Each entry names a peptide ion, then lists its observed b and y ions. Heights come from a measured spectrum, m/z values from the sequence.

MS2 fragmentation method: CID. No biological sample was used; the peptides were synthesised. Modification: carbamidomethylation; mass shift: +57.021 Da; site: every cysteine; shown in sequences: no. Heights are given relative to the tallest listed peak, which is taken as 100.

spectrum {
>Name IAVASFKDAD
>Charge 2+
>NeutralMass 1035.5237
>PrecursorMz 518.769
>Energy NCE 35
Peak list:
185.128;32 b2
205.082;2 y2
284.197;30 b3
320.109;3 y3
355.234;24 b4
416.732;4 b8(2+)
426.709;30 y8(2+)
442.266;11 b5
448.204;12 y4
452.250;30 b9(2+)
462.227;5 y9(2+)
589.334;7 b6
595.272;35 y5
682.304;88 y6
717.429;4 b7
753.341;100 y7
832.456;10 b8
852.410;91 y8
903.493;31 b9
923.447;10 y9
}

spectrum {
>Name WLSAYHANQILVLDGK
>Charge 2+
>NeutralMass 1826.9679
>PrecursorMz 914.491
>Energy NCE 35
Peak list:
300.171;5 b2
319.161;14 y3
387.203;3 b3
432.245;31 y4
443.274;2 y8(2+)
458.240;3 b4
500.295;2 y9(2+)
531.314;29 y5
535.814;2 y10(2+)
592.796;5 b10(2+)
604.343;17 y11(2+)
621.303;9 b5
644.398;29 y6
649.338;10 b11(2+)
685.875;8 y12(2+)
698.872;3 b12(2+)
721.394;17 y13(2+)
755.414;9 b13(2+)
757.482;14 y7
758.362;34 b6
764.910;100 y14(2+)
812.928;6 b14(2+)
821.452;15 y15(2+)
829.399;21 b7
841.438;7 b15(2+)
885.540;14 y8
943.442;8 b8
999.583;35 y9
1070.620;63 y10
1071.501;42 b9
1184.585;31 b10
1207.679;91 y11
1297.669;36 b11
1370.743;27 y12
1396.737;60 b12
1441.780;7 y13
1509.821;24 b13
1528.812;12 y14
1624.848;35 b14
1681.870;4 b15
}

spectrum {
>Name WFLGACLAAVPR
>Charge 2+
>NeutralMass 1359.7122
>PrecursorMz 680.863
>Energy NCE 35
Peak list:
272.172;71 y2
334.155;44 b2
371.240;46 y3
429.237;2 y8(2+)
442.277;42 y4
447.239;20 b3
457.747;2 y9(2+)
504.261;5 b4
513.314;37 y5
514.289;39 y10(2+)
575.298;19 b5
587.824;5 y11(2+)
626.398;22 y6
735.328;8 b6
786.429;53 y7
848.412;15 b7
857.466;21 y8
914.488;100 y9
919.449;21 b8
990.487;32 b9
1027.572;98 y10
1089.555;60 b10
1174.640;4 y11
1186.608;2 b11
}

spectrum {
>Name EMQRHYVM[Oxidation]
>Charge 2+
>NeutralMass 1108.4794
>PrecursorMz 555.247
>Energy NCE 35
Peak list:
166.053;19 y1
265.122;27 y2
423.190;54 b6(2+)
425.205;8 y6(2+)
428.185;15 y3
472.724;100 b7(2+)
490.726;62 y7(2+)
565.244;8 y4
682.309;31 b5
721.345;12 y5
845.372;31 b6
849.404;12 y6
944.441;35 b7
}

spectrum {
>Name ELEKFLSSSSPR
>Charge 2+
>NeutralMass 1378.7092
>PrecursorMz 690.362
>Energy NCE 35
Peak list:
243.134;2 b2
272.172;4 y2
359.204;6 y3
372.177;5 b3
446.236;10 y4
500.271;7 b4
504.777;21 y9(2+)
533.268;25 y5
569.299;20 y10(2+)
603.306;1 b11(2+)
620.300;57 y6
625.841;15 y11(2+)
647.340;15 b5
733.384;72 y7
760.424;13 b6
847.456;6 b7
880.452;100 y8
934.488;3 b8
1008.547;18 y9
1021.520;3 b9
1108.552;4 b10
1137.590;7 y10
}

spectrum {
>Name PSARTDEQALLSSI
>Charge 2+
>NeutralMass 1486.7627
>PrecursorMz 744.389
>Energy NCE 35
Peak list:
219.134;3 y2
306.166;8 y3
412.230;4 b4
419.250;9 y4
443.207;9 b8(2+)
478.725;40 b9(2+)
513.278;7 b5
532.334;7 y5
535.267;100 b10(2+)
591.809;84 b11(2+)
603.371;3 y6
616.828;1 y11(2+)
628.305;15 b6
635.325;60 b12(2+)
652.346;3 y12(2+)
678.841;17 b13(2+)
731.430;4 y7
757.348;13 b7
860.472;4 y8
885.406;21 b8
956.443;32 b9
1069.527;77 b10
1182.611;55 b11
1269.643;7 b12
1303.685;1 y12
}

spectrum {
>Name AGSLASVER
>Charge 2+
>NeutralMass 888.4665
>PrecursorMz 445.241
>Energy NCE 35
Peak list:
175.119;6 y1
216.098;9 b3
304.162;14 y2
329.182;23 b4
337.695;2 y6(2+)
381.211;22 y7(2+)
400.219;43 b5
403.230;19 y3
409.722;4 y8(2+)
487.251;7 b6
490.262;93 y4
561.299;100 y5
586.320;5 b7
674.383;13 y6
715.362;5 b8
761.415;9 y7
818.437;2 y8
}

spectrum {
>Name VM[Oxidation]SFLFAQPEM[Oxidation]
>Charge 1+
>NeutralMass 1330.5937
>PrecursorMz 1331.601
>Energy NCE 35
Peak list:
392.149;4 y3
520.207;7 y4
591.244;3 y5
594.296;2 b5
738.313;7 y6
741.364;7 b6
812.401;11 b7
851.397;6 y7
940.460;100 b8
998.465;1 y8
1037.512;2 b9
1085.497;4 y9
1166.555;11 b10
}

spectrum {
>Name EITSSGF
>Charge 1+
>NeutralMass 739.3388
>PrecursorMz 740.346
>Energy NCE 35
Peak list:
223.108;2 y2
243.134;3 b2
310.140;13 y3
344.182;8 b3
397.172;27 y4
431.214;12 b4
498.219;70 y5
518.246;31 b5
575.267;100 b6
611.304;3 y6
}

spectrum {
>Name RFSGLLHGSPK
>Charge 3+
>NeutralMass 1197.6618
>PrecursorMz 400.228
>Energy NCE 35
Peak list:
147.113;11 y1
244.166;13 y2
263.143;86 y5(2+)
304.177;1 b2
319.685;24 y6(2+)
331.198;6 y3
337.703;1 b6(2+)
376.227;3 y7(2+)
388.219;61 y4
391.209;35 b3
406.232;10 b7(2+)
434.743;18 b8(2+)
448.230;17 b4
478.259;100 b9(2+)
521.788;98 y10(2+)
525.278;60 y5
526.785;47 b10(2+)
561.314;68 b5
638.362;11 y6
674.398;78 b6
811.457;3 b7
}